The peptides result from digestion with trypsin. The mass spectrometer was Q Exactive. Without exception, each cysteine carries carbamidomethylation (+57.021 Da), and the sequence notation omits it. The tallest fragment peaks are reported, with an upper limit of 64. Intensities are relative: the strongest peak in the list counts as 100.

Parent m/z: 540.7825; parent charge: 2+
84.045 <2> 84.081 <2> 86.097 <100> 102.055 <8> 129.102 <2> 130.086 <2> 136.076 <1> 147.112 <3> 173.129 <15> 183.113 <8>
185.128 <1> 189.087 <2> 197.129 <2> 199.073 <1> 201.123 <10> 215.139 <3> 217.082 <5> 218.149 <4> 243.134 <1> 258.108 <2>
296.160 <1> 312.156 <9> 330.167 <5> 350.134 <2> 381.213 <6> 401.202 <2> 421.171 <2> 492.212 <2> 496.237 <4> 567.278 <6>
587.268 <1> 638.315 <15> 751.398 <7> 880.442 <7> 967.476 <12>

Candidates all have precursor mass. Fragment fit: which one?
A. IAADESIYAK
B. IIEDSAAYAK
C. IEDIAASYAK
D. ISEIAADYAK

Option: D; peptide: ISEIAADYAK.

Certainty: 0.99
Annotated peaks: 86.10: immonium L/I; 638.32: y6; 173.13: a2; 967.48: y9; 201.12: b2; 312.16: b3-H2O; 102.06: immonium E; 183.11: b2-H2O; 751.40: y7; 880.44: y8; 567.28: y5; 381.21: y3; 330.17: b3; 217.08: internal SE; 496.24: y4; 218.15: y2; 147.11: y1; 215.14: internal EI-CO; 421.17: internal AADY; 189.09: internal SE-CO; 258.11: internal AAD; 350.13: internal ADY; 129.10: y1-H2O; 130.09: y1-NH3; 401.20: internal SEIA; 84.08: immonium K-NH3; 84.05: immonium E-H2O; 199.07: internal SE-H2O; 185.13: internal IA; 243.13: internal EI; 136.08: immonium Y